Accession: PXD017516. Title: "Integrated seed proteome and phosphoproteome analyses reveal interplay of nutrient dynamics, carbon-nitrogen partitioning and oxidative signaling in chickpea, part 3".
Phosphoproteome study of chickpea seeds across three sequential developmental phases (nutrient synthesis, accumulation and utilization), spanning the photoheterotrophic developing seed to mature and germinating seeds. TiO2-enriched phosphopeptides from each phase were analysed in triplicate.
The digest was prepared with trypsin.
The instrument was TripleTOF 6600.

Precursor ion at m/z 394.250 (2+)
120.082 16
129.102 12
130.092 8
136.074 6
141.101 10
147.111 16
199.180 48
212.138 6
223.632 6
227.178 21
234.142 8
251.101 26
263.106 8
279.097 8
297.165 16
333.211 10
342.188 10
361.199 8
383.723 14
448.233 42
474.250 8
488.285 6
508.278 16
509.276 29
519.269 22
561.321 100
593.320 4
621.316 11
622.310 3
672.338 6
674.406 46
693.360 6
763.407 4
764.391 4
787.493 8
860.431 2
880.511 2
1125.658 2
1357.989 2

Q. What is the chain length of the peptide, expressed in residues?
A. Number of residues: 7.

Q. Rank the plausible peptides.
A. ILIDVSK
Confidence: 98%

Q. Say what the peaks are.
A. y5 (561.321), a2 (199.180), y6 (674.406), y4 (448.233), b2 (227.178), y1 (147.111), y1-H2O (129.102), y3 (333.211), y2 (234.142)

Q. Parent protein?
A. (S)-2-hydroxy-acid oxidase (LOC101512458, A0A1S2XFS9), residues 51 to 57 (not unique: other genes encoding it, 3).